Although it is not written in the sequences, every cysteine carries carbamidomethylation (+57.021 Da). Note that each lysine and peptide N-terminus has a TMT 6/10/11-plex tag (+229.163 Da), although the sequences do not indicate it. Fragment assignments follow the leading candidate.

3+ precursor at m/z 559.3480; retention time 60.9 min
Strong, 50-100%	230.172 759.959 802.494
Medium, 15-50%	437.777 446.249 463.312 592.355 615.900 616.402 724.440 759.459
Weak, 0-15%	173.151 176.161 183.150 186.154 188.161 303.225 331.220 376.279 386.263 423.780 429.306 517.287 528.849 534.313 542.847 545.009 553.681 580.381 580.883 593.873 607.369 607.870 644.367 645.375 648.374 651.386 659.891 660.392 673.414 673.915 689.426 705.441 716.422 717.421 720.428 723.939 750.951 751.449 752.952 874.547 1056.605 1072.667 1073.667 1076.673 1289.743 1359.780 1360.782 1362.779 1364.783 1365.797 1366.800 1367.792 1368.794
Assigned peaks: tag ion at 230.172; y5 at 802.494; b2 at 446.249; y7++ M+1 at 616.402; y7++ at 615.900; y2 at 463.312; y3 at 592.355; b4++ at 437.777; b7++ M+1 at 607.870; b3 at 517.287; b7++ at 607.369; y1 at 376.279; y8++ M+1 at 673.915; b1 at 331.220; y4 at 705.441; y6++ M+1 at 580.883; y6++ at 580.381; b6++ at 542.847; y8++ at 673.414; b4 at 874.547; a1 at 303.225
Suggested sequence: TN[+0.9840]AKPIESK
Match confidence: firm, 99%
Modified residues: deamidation on N2
Calculated mass: 1675.0125 Da
Error: +5.8 ppm
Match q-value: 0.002
Observed mass: 1675.022 Da
Order not shown by the fragments: none

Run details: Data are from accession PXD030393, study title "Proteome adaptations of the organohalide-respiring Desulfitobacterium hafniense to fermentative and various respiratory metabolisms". The material is from Desulfitobacterium hafniense DCB-2. Recorded for this sample: strain: DCB-2; material: cells; extract: OFF-Gel peptide fraction; fraction: 07. Digestion of the proteins employed trypsin. MS instrument: Orbitrap Fusion Lumos | fragmentation: HCD.